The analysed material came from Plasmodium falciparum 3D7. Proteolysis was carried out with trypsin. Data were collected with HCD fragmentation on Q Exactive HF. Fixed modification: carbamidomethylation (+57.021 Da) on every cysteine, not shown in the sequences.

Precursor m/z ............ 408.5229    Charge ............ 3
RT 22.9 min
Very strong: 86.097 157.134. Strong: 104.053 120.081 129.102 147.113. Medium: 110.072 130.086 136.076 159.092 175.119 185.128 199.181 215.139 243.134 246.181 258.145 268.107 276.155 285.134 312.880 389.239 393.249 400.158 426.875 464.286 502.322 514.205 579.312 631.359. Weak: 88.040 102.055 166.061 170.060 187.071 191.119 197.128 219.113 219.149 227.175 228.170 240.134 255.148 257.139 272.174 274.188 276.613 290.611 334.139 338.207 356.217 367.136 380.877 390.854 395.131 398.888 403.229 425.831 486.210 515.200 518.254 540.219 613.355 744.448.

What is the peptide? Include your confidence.
FHDNMDAFVK 99%

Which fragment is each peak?
147.113 [y1] | 246.181 [y2] | 393.249 [y3] | 197.128 [y3++] | 464.286 [y4] | 579.312 [y5] | 285.134 [b2] | 400.158 [b3] | 514.205 [b4] | 129.102 [y1-H2O] | 130.086 [y1-NH3] | 228.170 [y2-H2O] | 257.139 [a2] | 486.210 [a4] | 334.139 [internal DAF] | 367.136 [internal HDN] | 88.040 [imm D] | 104.053 [imm M] | 110.072 [imm H] | 120.081 [imm F]